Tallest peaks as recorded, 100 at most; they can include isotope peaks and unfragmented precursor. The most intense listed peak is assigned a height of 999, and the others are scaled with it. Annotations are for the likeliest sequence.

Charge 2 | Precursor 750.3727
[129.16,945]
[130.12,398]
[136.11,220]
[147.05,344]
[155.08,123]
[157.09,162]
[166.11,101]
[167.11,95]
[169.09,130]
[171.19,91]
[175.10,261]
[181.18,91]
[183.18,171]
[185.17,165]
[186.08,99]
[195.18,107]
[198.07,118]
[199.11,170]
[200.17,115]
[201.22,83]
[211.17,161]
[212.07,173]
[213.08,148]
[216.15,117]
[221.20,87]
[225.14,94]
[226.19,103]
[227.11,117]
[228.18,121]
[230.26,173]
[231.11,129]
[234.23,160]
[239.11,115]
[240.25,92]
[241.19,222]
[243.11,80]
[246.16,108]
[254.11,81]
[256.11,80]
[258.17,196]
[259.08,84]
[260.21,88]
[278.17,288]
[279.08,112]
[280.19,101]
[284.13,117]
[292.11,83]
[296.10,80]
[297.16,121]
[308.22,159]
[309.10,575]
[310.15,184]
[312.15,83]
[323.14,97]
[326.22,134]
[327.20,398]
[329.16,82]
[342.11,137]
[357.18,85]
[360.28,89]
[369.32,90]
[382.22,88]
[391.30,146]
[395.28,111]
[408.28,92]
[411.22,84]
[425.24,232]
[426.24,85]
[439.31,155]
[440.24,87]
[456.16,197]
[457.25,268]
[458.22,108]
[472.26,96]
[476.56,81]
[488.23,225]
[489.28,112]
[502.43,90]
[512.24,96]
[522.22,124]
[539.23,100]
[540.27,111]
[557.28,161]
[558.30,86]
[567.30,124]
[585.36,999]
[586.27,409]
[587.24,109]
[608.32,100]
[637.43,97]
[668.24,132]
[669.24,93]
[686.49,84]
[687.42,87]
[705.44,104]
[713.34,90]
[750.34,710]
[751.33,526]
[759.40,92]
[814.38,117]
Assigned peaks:
| m/z | ion |
|---|---|
| 129.16 | y1-H2O |
| 147.05 | y1 |
| 199.11 | b2 |
| 260.21 | y2-H2O |
| 278.17 | y2 |
| 309.10 | b3-H2O |
| 327.20 | b3 |
| 391.30 | y3 |
| 456.16 | b4 |
| 488.23 | y4 |
| 539.23 | b5-H2O |
| 540.27 | b5-NH3 |
| 557.28 | b5 |
| 567.30 | y5-H2O |
| 585.36 | y5 |
| 586.27 | y5 iso1 |
| 668.24 | b6-H2O |
Leading candidate: [Gln->pyro-Glu]-QSQETETKPPIMK
Estimated probability: 0.99
Also possible: none found
Formula: C64H106N16O23S; Order not shown by the fragments: Q1-S2, E6-K8

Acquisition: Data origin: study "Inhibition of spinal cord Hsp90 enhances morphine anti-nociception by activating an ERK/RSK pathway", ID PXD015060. Sampled organism(s): Mus musculus. Sample conditions: material: spinal cord lysate; extract: SDS-PAGE gel slice, in-gel trypsin digest. Data acquired on Orbitrap Fusion Lumos. Fragment tolerance: 0.5 m/z.